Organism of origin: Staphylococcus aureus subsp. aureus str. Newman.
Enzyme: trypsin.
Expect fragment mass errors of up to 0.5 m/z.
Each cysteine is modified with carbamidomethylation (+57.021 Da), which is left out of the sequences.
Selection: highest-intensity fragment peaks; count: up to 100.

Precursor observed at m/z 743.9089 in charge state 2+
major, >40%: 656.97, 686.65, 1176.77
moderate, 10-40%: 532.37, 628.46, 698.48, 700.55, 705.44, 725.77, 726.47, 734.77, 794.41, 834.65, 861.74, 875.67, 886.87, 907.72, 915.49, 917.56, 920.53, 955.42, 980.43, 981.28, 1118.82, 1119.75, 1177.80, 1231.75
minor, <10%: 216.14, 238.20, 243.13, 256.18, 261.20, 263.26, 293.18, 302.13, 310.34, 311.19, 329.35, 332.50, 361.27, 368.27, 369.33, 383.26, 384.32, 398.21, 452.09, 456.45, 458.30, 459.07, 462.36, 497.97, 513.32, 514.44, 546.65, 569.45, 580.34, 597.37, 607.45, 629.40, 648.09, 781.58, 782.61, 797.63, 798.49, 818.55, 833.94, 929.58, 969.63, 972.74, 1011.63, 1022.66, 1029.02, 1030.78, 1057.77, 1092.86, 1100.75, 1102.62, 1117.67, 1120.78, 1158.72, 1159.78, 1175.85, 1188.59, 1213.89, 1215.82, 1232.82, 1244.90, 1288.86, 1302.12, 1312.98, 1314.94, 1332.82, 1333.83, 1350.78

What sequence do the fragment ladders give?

The neutral mass is 1485.803 Da for the 2+ precursor at m/z 743.9089.

We read the y series from the C-terminus, starting from water plus a proton (19.018):
y 256.18: +237.16 = a gap, not read here
y 532.37: +276.19 = a gap consistent with E + F, or E + M(+15.99), or L/I + Y
y 794.41: +262.04 = a gap consistent with D + F, or D + M(+15.99), or M + M, or V + Y
y 907.72: +113.31 = L/I
y 1022.66: +114.94 = D
y 1119.75: +97.09 = P
y 1176.77: +57.02 = G
y 1312.98: +136.21 = a gap, not read here
Going from the last y ion to the whole peptide (MH+): 173.83 = a mass that would fit S + S

b series read N-terminus first; origin at a proton (1.007):
b 311.19: +310.18 = a gap consistent with F + Y, or M(+15.99) + Y
b 368.27: +57.08 = G
b 580.34: +212.07 = a gap consistent with D + P, or L/I + V
b 955.42: +375.08 = a gap, not read here
b 1118.82: +163.40 = Y
b 1231.75: +112.93 = L/I
b 1332.82: +101.07 = T
MH+ minus water minus the last b ion: 135.98 = a gap, not read here

From these steps alone: <gap 173.83><gap 136.21>GPDL<gap 262.04>YLT<gap 135.98>. I and L are not distinguished.

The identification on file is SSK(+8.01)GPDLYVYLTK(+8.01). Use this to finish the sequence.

173.83: SS, 174.064 by calculation
136.21: K(+8.01), 136.109 by calculation
262.04: YV, 262.132 by calculation
135.98: K(+8.01), 136.109 by calculation
Total: 1485.805 Da calculated, 1485.803 Da from the precursor.

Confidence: 0.99
Peak assignments: 256.18: y2; 293.18: b3-H2O; 311.19: b3; 368.27: b4; 514.44: y4-H2O; 532.37: y4; 580.34: b6; 656.97: y11^2; 700.55: y12^2; 734.77: prec-H2O^2; 794.41: y6; 907.72: y7; 955.42: b9; 1022.66: y8; 1118.82: b10; 1119.75: y9; 1120.78: y9 iso1; 1158.72: y10-H2O; 1159.78: y10-NH3; 1176.77: y10; 1177.80: y10 iso1; 1231.75: b11; 1232.82: b11 iso1; 1312.98: y11; 1332.82: b12; 1333.83: b12 iso1